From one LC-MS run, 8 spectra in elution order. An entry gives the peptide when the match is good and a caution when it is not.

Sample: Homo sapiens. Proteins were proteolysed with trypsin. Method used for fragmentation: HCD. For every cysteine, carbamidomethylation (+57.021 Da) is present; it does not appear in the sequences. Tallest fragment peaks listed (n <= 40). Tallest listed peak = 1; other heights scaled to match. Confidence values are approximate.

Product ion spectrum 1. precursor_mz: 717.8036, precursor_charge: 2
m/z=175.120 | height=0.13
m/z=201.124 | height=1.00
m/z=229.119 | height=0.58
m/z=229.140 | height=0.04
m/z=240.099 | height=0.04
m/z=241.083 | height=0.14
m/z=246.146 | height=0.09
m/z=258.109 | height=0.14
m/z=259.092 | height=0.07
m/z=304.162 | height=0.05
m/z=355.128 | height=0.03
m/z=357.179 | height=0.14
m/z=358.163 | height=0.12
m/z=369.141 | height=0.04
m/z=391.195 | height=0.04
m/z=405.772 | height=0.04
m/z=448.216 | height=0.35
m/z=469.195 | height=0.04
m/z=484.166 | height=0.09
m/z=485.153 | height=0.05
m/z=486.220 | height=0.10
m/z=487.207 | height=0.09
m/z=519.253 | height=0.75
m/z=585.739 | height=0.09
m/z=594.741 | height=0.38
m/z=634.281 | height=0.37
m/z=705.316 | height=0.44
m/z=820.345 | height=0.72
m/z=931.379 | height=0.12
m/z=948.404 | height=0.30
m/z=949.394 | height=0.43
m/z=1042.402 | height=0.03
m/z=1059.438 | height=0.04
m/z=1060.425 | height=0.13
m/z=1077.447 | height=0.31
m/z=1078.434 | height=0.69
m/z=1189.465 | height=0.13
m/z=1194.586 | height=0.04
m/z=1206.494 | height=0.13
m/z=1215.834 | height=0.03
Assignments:
| m/z | ion |
|---|---|
| 175.120 | y1 |
| 304.162 | y2 |
| 391.195 | y3 |
| 448.216 | y4 |
| 519.253 | y5 |
| 634.281 | y6 |
| 705.316 | y7 |
| 820.345 | y8 |
| 948.404 | y9 |
| 1077.447 | y10 |
| 1206.494 | y11 |
| 229.119 | b2 |
| 358.163 | b3 |
| 487.207 | b4 |
| 931.379 | y9-17 |
| 1059.438 | y10-18 |
| 1060.425 | y10-17 |
| 1189.465 | y11-17 |
| 594.741 | y11-18^2 |
| 469.195 | b4-18 |
| 201.124 | a2 |
| 240.099 | EQ-18 internal |
| 241.083 | Q(deam)E-18 internal |
| 258.109 | EQ internal |
| 259.092 | Q(deam)E internal |
Putative peptide: DLQ(deam)EQDADAGSER
P(correct): 60%
Could also be: DLQEQ(deam)DADAGSER (confidence 40%)
The peaks do not settle the modification site.
Protein: Putative ATP-dependent RNA helicase DHX57 (DHX57, Q6P158)

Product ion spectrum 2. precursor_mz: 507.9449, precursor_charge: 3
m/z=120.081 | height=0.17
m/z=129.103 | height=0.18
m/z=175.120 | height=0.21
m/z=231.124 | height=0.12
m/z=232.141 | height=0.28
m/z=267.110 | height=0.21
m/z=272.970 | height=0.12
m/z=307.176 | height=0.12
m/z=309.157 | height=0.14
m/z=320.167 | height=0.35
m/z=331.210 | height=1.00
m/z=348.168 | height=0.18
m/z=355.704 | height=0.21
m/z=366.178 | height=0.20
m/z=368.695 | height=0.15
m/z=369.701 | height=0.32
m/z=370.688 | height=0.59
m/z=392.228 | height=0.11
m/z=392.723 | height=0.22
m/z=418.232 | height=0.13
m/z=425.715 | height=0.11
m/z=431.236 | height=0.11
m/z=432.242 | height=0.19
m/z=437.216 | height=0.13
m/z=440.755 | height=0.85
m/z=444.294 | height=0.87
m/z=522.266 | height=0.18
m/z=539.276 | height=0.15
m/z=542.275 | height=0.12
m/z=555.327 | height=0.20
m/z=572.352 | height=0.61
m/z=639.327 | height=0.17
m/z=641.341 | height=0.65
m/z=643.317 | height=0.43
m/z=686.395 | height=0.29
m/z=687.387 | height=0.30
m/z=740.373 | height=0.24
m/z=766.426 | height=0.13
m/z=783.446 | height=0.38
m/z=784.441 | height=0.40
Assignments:
| m/z | ion |
|---|---|
| 175.120 | y1 |
| 232.141 | y2 |
| 331.210 | y3 |
| 444.294 | y4 |
| 572.352 | y5 |
| 686.395 | y6 |
| 783.446 | y7 |
| 392.228 | y7^2 |
| 440.755 | y8^2 |
| 687.387 | y12^2 |
| 542.275 | b4 |
| 641.341 | b5 |
| 369.701 | b6^2 |
| 418.232 | b7^2 |
| 539.276 | b9^2 |
| 555.327 | y5-17 |
| 766.426 | y7-17 |
| 432.242 | y8-17^2 |
| 267.110 | HE internal |
| 309.157 | PPN internal |
| 348.168 | HEV-18 internal |
| 366.178 | HEV internal |
| 437.216 | PPNQ internal |
| 120.081 | Imm-F |
Putative peptide: FKHEVPPNQIVGR via the M+1 peak
P(correct): 85%
Could also be: FKHEVPPN(deam)QIVGR (confidence 5%)
A deamidated peptide is hard to tell from a heavier isotope of the unmodified one.
Modifications: none; Chemical formula: C69H109N21O18; Share of listed intensity explained: 68%; Protein: Putative ATP-dependent RNA helicase DHX57 (DHX57, Q6P158)

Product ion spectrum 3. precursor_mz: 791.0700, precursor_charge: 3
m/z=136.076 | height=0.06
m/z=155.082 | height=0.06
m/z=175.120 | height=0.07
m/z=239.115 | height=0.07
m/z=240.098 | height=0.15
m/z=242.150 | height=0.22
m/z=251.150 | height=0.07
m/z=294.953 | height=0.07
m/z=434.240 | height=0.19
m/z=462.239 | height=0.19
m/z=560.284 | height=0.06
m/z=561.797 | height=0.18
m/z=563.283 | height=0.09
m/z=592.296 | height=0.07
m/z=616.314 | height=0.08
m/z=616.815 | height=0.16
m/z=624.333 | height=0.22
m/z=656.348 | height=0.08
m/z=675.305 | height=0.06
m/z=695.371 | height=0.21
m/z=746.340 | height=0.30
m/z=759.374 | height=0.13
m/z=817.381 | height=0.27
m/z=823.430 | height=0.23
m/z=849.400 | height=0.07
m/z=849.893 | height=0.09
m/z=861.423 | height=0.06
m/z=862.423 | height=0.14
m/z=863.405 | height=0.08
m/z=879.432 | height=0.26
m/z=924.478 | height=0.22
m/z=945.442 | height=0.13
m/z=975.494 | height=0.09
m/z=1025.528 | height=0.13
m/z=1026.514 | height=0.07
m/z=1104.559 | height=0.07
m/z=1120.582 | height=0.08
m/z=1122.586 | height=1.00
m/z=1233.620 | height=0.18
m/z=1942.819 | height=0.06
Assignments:
| m/z | ion |
|---|---|
| 624.333 | y6 |
| 695.371 | y7 |
| 823.430 | y9 |
| 924.478 | y10 |
| 1025.528 | y11 |
| 1122.586 | y12 |
| 561.797 | y12^2 |
| 879.432 | b9 |
| 1120.582 | b11 |
| 1104.559 | y12-18 |
| 1233.620 | y13-17 |
| 616.815 | y13-18^2 |
| 462.239 | b5-17 |
| 563.283 | b6-17 |
| 861.423 | b9-18 |
| 975.494 | b10-17 |
| 155.082 | PG internal |
| 242.150 | QL internal |
| 136.076 | Imm-Y |
| 862.423 | b9-18 iso1 |
Putative peptide: QPGPVTNGQLQQPTTGAASGGYIK via the M+1 peak
P(correct): 40%
Could also be: QPGPVTNGQLQQ(deam)PTTGAASGGYIK (confidence 30%); QPGPVTNGQLQ(deam)QPTTGAASGGYIK (confidence 15%)
Protein: Synaptosomal-associated protein 23 (SNAP23, O00161)

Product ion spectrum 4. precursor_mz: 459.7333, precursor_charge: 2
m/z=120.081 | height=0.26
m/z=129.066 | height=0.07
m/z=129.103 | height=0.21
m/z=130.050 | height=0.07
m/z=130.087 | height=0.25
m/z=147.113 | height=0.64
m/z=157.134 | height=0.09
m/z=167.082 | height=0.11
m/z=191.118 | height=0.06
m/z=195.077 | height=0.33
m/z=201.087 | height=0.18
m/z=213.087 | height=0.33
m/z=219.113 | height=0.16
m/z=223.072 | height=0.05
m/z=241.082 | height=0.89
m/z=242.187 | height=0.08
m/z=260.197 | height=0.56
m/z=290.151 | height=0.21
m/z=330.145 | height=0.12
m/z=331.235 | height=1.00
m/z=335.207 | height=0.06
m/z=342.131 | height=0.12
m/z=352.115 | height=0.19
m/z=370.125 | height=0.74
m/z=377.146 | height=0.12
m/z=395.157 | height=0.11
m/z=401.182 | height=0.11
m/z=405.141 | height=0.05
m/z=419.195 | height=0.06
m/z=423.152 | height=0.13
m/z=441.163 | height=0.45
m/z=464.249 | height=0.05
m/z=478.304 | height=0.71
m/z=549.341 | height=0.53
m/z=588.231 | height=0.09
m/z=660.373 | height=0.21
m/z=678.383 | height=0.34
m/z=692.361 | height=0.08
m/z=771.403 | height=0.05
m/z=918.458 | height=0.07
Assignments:
| m/z | ion |
|---|---|
| 147.113 | y1 |
| 260.197 | y2 |
| 331.235 | y3 |
| 478.304 | y4 |
| 549.341 | y5 |
| 678.383 | y6 |
| 241.082 | b2 |
| 370.125 | b3 |
| 441.163 | b4 |
| 588.231 | b5 |
| 129.103 | y1-18 |
| 130.087 | y1-17 |
| 242.187 | y2-18 |
| 660.373 | y6-18 |
| 223.072 | b2-18 |
| 352.115 | b3-18 |
| 423.152 | b4-18 |
| 213.087 | a2 |
| 342.131 | a3 |
| 918.458 | p |
| 191.118 | AF-28 internal |
| 201.087 | EA internal |
| 219.113 | AF internal |
| 290.151 | AFA internal |
| 419.195 | EAFA internal |
| 120.081 | Imm-F |
Putative peptide: (pyro)-QEEAFALK
P(correct): 99%
Modifications: cyclisation to pyroglutamate on the N-terminus; Chemical formula: C42H63N9O14; Share of listed intensity explained: 86%; Protein: Putative ATP-dependent RNA helicase DHX57 (DHX57, Q6P158)

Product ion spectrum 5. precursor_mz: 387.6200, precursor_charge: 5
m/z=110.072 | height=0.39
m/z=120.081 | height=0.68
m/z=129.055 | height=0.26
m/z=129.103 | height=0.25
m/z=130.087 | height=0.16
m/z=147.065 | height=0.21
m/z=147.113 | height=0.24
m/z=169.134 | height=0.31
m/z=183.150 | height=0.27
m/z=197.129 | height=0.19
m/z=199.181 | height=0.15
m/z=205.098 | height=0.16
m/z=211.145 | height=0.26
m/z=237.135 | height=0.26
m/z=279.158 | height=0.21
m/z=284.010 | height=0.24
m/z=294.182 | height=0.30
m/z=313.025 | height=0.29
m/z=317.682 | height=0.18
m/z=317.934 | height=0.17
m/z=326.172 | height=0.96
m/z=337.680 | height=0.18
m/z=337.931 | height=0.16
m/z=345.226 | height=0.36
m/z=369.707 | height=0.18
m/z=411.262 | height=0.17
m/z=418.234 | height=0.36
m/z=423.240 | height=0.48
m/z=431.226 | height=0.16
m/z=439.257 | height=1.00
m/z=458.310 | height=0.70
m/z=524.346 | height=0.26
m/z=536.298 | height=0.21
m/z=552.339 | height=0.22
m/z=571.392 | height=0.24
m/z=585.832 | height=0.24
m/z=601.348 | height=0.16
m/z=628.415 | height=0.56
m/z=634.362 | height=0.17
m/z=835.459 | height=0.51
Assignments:
| m/z | ion |
|---|---|
| 147.113 | y1 |
| 294.182 | y2 |
| 601.348 | y5 |
| 369.707 | y6^2 |
| 835.459 | y7 |
| 418.234 | y7^2 |
| 279.158 | y7^3 |
| 536.298 | y9^2 |
| 585.832 | y10^2 |
| 634.362 | y11^2 |
| 423.240 | y11^3 |
| 211.145 | b2 |
| 439.257 | b4 |
| 552.339 | b5 |
| 129.103 | y1-18 |
| 130.087 | y1-17 |
| 183.150 | a2 |
| 411.262 | a4 |
| 524.346 | a5 |
| 169.134 | PV-28 internal |
| 197.129 | PV internal |
| 237.135 | VH internal |
| 326.172 | PLD internal |
| 110.072 | Imm-H |
| 120.081 | Imm-F |
Putative peptide: LPLDIN(deam)PVVHPHGHIFK
P(correct): 95%
Modifications: deamidation on N6; Chemical formula: C92H140N24O22; Share of listed intensity explained: 68%; Protein: Tubulin--tyrosine ligase-like protein 12 (TTLL12, Q14166)

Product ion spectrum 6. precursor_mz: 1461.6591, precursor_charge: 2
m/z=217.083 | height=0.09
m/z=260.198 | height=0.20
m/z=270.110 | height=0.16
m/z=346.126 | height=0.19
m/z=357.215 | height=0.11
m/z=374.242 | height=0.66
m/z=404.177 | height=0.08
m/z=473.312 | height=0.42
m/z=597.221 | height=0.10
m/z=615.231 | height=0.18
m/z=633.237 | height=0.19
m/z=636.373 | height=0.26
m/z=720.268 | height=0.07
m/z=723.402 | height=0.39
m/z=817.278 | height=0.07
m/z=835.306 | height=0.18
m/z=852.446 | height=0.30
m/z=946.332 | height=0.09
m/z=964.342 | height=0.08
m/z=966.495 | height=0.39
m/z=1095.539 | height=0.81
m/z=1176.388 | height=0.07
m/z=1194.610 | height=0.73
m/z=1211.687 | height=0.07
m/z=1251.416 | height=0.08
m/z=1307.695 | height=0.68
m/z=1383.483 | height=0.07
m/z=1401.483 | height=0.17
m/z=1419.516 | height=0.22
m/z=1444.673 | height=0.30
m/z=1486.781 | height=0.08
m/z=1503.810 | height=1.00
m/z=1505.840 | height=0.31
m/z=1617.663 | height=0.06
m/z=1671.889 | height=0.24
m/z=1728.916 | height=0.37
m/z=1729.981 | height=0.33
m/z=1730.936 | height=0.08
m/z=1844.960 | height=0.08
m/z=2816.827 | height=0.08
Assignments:
| m/z | ion |
|---|---|
| 260.198 | y2 |
| 374.242 | y3 |
| 473.312 | y4 |
| 636.373 | y5 |
| 723.402 | y6 |
| 852.446 | y7 |
| 966.495 | y8 |
| 1095.539 | y9 |
| 1194.610 | y10 |
| 1307.695 | y11 |
| 1503.810 | y13 |
| 1671.889 | y15 |
| 1728.916 | y16 |
| 633.237 | b6 |
| 720.268 | b7 |
| 835.306 | b8 |
| 964.342 | b9 |
| 1251.416 | b12 |
| 1419.516 | b14 |
| 357.215 | y3-17 |
| 1486.781 | y13-17 |
| 270.110 | b3-18 |
| 615.231 | b6-18 |
| 817.278 | b8-18 |
| 946.332 | b9-18 |
| 1176.388 | b11-18 |
| 1401.483 | b14-18 |
| 217.083 | SE internal |
| 346.126 | ESE internal |
Putative peptide: ASESEESDEDDGPAPVIVENESYVNLK
P(correct): 99%
Modifications: none; Chemical formula: C122H188N30O53; Share of listed intensity explained: 84%; Protein: Putative ATP-dependent RNA helicase DHX57 (DHX57, Q6P158)

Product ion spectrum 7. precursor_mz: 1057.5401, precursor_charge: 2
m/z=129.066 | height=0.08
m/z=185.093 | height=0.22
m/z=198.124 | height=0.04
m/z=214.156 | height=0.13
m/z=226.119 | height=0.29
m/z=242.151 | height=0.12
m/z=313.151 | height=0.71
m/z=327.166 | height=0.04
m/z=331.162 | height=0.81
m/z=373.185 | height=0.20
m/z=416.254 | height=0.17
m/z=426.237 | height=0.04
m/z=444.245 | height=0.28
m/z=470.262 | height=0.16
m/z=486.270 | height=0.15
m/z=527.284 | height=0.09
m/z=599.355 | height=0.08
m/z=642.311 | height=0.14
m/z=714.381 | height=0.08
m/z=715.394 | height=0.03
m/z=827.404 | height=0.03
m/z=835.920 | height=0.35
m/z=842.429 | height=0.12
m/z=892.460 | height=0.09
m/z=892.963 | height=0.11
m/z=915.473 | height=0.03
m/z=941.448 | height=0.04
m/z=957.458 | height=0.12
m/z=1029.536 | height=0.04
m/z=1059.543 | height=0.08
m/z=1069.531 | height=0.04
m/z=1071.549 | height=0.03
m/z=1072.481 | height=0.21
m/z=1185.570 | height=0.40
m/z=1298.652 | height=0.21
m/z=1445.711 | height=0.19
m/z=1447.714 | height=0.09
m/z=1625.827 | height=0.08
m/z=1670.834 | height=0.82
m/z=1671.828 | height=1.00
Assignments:
| m/z | ion |
|---|---|
| 470.262 | y4 |
| 527.284 | y5 |
| 642.311 | y6 |
| 842.429 | y8 |
| 957.458 | y9 |
| 1072.481 | y10 |
| 1185.570 | y11 |
| 1298.652 | y12 |
| 1445.711 | y13 |
| 1670.834 | y15 |
| 835.920 | y15^2 |
| 892.460 | y16^2 |
| 331.162 | b3 |
| 444.245 | b4 |
| 827.404 | y15-17^2 |
| 185.093 | b2-18 |
| 313.151 | b3-18 |
| 426.237 | b4-18 |
| 416.254 | a4 |
| 198.124 | PQ-28 internal |
| 214.156 | QI-28 internal |
| 226.119 | PQ internal |
| 242.151 | QI internal |
| 373.185 | PQF internal |
| 486.270 | IPQF internal |
| 599.355 | PQFIL internal |
| 714.381 | PQFILD internal |
| 892.963 | y16^2 iso1 |
| 1671.828 | y15 iso1 |
Putative peptide: TTQIPQFILDDSLN(deam)GPPEK
P(correct): 99%
Modifications: deamidation on N14; Chemical formula: C94H148N22O33; Share of listed intensity explained: 93%; Protein: Putative ATP-dependent RNA helicase DHX57 (DHX57, Q6P158)

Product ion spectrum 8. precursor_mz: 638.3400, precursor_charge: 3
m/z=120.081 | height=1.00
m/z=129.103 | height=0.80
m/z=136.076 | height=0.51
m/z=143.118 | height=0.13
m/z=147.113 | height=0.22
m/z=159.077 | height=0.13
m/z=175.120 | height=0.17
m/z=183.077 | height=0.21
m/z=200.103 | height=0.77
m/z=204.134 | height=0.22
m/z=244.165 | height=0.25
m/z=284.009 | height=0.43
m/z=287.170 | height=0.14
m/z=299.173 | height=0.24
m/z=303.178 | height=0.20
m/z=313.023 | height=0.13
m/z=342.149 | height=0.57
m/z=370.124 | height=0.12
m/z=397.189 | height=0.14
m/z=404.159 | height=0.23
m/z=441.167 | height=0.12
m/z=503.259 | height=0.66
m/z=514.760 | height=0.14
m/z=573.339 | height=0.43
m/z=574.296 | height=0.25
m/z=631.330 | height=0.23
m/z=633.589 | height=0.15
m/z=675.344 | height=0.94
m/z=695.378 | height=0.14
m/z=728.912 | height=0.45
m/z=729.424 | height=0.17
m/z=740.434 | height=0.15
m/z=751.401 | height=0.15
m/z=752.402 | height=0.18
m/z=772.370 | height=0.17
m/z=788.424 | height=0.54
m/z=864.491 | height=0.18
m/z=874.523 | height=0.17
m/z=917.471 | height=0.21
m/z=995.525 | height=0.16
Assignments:
| m/z | ion |
|---|---|
| 175.120 | y1 |
| 303.178 | y2 |
| 503.259 | y4 |
| 574.296 | y5 |
| 675.344 | y6 |
| 788.424 | y7 |
| 917.471 | y8 |
| 200.103 | b2 |
| 299.173 | b3 |
| 514.760 | y9-17^2 |
| 183.077 | b2-17 |
Putative peptide: AQVVDLLQ(deam)QELTAAEQR
P(correct): 60%
Could also be: AQVVDLLQQ(deam)ELTAAEQR (confidence 30%); AQVVDLLQQELTAAEQR via the M+1 peak (confidence 10%)
Protein: Golgin subfamily B member 1 (GOLGB1, Q14789)